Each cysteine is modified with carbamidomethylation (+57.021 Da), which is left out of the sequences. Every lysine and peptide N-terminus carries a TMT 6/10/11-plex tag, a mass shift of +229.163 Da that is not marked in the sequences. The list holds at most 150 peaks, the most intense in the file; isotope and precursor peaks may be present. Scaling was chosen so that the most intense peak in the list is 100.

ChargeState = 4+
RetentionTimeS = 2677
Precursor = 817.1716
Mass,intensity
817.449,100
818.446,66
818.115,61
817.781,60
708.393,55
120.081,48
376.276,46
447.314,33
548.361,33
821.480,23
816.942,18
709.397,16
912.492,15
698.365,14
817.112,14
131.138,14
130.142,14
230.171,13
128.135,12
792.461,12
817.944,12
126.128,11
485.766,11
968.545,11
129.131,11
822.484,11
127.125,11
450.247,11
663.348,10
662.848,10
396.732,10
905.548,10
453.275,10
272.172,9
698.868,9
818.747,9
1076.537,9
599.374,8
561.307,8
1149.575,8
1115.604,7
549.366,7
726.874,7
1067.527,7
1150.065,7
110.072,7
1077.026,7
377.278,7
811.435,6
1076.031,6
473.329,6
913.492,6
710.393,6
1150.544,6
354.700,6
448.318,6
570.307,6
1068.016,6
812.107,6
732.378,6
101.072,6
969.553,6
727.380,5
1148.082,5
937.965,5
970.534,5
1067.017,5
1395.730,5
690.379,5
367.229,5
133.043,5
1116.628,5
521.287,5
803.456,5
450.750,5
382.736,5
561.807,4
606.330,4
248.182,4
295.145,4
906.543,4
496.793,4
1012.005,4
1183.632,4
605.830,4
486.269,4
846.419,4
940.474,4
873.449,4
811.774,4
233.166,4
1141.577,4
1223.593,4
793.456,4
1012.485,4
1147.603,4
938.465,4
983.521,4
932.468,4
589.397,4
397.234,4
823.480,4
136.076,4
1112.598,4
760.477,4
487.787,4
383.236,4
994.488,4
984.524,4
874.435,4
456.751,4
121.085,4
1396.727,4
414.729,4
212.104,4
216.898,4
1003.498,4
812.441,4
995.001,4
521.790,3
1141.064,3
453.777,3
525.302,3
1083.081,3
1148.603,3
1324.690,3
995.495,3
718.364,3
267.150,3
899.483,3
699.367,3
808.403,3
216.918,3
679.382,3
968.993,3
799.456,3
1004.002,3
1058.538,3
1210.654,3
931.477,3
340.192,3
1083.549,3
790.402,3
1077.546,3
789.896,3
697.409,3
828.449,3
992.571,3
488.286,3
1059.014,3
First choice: HTGPGILSM(+15.99)ANAGPNTNGSQFFICTAK
Confidence in the match: 99%
Mods: oxidation on M9 | Chemical formula: C136[13C]8H227N37[15N]2O43S2 | Precursor mass error: +4.5 ppm | Share of listed intensity explained: 51% | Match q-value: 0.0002 | Order taken from the database: T2-G3, P4-G5, P14-S19
Ion assignments: 708.393 [y(4)] | 120.081 [immonium F] | 376.276 [y(1)] | 447.314 [y(2)] | 548.361 [y(3)] | 821.480 [y(5)] | 709.397 [y(4) 13C] | 698.365 [b(12)++] | 131.138 [tag reporter] | 130.142 [tag reporter] | 230.171 [tag ion] | 128.135 [tag reporter] | 792.461 [b(6)] | 126.128 [tag reporter] | 968.545 [y(6)] | 129.131 [tag reporter] | 822.484 [y(5) 13C] | 127.125 [tag reporter] | 663.348 [b(11)++ 13C] | 662.848 [b(11)++] | 396.732 [b(6)++] | 905.548 [b(7)] | 453.275 [b(7)++] | 698.868 [b(12)++ 13C] | 1076.537 [b(20)++ 13C] | 561.307 [b(9)-H2O++] | 1149.575 [b(21)++] | 1115.604 [y(7)] | 549.366 [y(3) 13C] | 726.874 [b(13)++] | 1067.527 [b(20)-H2O++ 13C] | 110.072 [immonium H] | 377.278 [y(1) 13C] | 1076.031 [b(20)++] | 710.393 [y(4) 13C2] | 354.700 [y(4)++] | 448.318 [y(2) 13C] | 570.307 [b(9)++] | 101.072 [immonium Q] | 969.553 [y(6) 13C] | 727.380 [b(13)++ 13C] | 1067.017 [b(20)-H2O++] | 1395.730 [b(12)] | 690.379 [y(4)-H2O] | 367.229 [b(1)] | 133.043 [immonium C(cam)] | 803.456 [y(5)-H2O] | 561.807 [b(9)-H2O++ 13C] | 606.330 [b(10)++ 13C] | 295.145 [int(FF)] | 496.793 [b(8)++] | 1012.005 [b(19)++] | 605.830 [b(10)++] | 397.234 [b(6)++ 13C] | 823.480 [y(5) 13C2] | 487.787 [b(8)-H2O++] | 874.435 [b(16)-NH3++] | 121.085 [immonium F 13C] | 1396.727 [b(12) 13C] | 212.104 [int(PN)] | 1003.498 [b(19)-NH3++] | 1141.064 [b(21)-NH3++] | 453.777 [b(7)++ 13C] | 525.302 [b(3)] | 1324.690 [b(11)] | 718.364 [b(13)-NH3++] | 267.150 [int(FF-CO)] | 699.367 [b(12)++ 13C2] | 679.382 [b(5)] | 1004.002 [b(19)-NH3++ 13C] | 1210.654 [b(10)] | 931.477 [b(17)-NH3++] | 340.192 [b(5)++] | 992.571 [b(8)] | 488.286 [b(8)-H2O++ 13C]

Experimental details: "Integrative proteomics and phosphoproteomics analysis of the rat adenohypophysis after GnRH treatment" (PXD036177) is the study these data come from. Sample: Rattus norvegicus. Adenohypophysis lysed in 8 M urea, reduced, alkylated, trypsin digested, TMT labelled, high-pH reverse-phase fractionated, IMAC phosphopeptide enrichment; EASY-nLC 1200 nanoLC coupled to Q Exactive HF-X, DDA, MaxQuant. Conditions of this sample: material: adenohypophysis; multiplexed conditions: negative control and GnRH (gonadorelin) treated. Enzyme: trypsin. Precursor fragmentation: HCD.